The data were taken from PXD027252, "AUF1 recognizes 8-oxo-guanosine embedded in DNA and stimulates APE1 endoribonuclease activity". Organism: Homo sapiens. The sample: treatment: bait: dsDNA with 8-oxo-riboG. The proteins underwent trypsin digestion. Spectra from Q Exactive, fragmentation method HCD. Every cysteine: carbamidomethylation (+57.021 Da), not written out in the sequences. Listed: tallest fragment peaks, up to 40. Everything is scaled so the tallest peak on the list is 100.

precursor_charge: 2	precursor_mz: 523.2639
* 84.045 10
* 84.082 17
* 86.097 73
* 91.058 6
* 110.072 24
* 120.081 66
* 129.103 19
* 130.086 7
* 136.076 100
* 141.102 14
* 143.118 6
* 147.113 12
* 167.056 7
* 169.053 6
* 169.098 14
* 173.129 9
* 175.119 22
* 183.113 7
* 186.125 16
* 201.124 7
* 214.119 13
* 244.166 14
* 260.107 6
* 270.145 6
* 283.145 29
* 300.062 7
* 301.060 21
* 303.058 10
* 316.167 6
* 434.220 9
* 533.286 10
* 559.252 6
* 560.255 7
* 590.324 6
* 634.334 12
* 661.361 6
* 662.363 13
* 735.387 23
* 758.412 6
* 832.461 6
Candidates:
1. YFTTVCVR	99%
Modified residues: only the fixed ones | Formula: C47H72N12O13S | Monoisotopic mass: 1044.5063 Da | Mass error: +6.7 ppm | Bond coverage: 5 of 7 | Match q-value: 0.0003 | Species: Homo sapiens | Precursor neutral mass: 1044.513 Da | Stretches of unproven order: Y1-F2, C6-V7
Peak identities:
136.08: Imm-Y
120.08: Imm-F
283.15: a2+
735.39: y6+
175.12: y1+
634.33: y5+
533.29: y4+
434.22: y3+
173.13: internal-TV-CO
201.12: internal-TV
183.11: internal-TV-H2O
260.11: internal-VC